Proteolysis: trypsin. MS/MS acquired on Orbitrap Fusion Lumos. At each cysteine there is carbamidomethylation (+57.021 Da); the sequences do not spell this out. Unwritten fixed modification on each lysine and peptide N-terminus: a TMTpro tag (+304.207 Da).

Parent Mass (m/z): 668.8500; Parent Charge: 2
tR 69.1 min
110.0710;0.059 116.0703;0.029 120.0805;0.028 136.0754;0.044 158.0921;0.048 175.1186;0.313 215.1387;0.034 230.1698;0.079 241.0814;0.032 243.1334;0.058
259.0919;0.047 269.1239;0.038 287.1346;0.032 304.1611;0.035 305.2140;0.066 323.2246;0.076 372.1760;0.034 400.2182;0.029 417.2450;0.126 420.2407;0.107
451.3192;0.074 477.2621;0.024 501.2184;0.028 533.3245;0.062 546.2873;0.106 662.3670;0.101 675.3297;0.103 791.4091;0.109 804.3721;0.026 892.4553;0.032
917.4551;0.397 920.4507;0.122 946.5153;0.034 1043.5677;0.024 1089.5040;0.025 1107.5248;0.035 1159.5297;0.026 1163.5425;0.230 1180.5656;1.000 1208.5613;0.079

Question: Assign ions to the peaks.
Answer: 158.0921 is y1-NH3+ | 175.1186 is y1+ | 215.1387 is internal LE-CO | 241.0814 is internal EE-H2O | 243.1334 is internal LE | 259.0919 is internal EE | 287.1346 is y2-NH3+ | 304.1611 is y2+ | 305.2140 is cleaved tag | 372.1760 is internal LEE | 400.2182 is y3-NH3+ | 417.2450 is y3+ | 420.2407 is b1+ | 501.2184 is internal LEEE | 533.3245 is b2+ | 546.2873 is y4+ | 662.3670 is b3+ | 675.3297 is y5+ | 791.4091 is b4+ | 804.3721 is y6+ | 892.4553 is a5+ | 917.4551 is y7+ | 920.4507 is b5+

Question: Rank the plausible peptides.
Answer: DLEEELER
Est. probability: 0.99

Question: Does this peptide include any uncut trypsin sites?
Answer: The peptide contains none.

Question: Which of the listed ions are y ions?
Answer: y1, y2, y3, y4, y5, y6 and y7.

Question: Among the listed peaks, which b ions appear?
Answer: b1, b2, b3, b4 and b5.

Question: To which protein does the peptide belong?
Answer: Melanoma inhibitory activity protein 2 (Mia2, Q91ZV0), residues 1032 to 1039.